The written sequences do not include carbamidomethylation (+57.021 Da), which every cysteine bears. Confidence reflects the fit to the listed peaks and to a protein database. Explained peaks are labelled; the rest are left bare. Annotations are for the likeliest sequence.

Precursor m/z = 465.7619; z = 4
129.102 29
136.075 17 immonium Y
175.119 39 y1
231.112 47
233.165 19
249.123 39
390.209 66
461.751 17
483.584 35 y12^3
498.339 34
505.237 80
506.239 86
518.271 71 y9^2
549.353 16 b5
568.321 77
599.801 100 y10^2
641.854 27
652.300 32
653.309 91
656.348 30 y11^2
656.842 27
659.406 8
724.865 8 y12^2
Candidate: KAIVHLYNATSPSFRR [fairly high, 90%]
Modifications: none
Formula: C84H134N26O22
Mass error: +1.0 ppm
Share of listed intensity explained: 32%
Bond coverage: 5 of 15
Source protein: 2-isopropylmalate synthase (leuA, Q88P28)

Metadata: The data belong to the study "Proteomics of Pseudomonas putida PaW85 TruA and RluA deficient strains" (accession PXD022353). Species: Pseudomonas putida KT2440. Conditions of this sample: strain: PaW85 (KT2440 isogenic); material: whole cells; genotype: wild type; medium: M9 glucose + casamino acids; time: mid-log phase. Protease for the digest: trypsin. What were the spectra measured on? LTQ Orbitrap XL.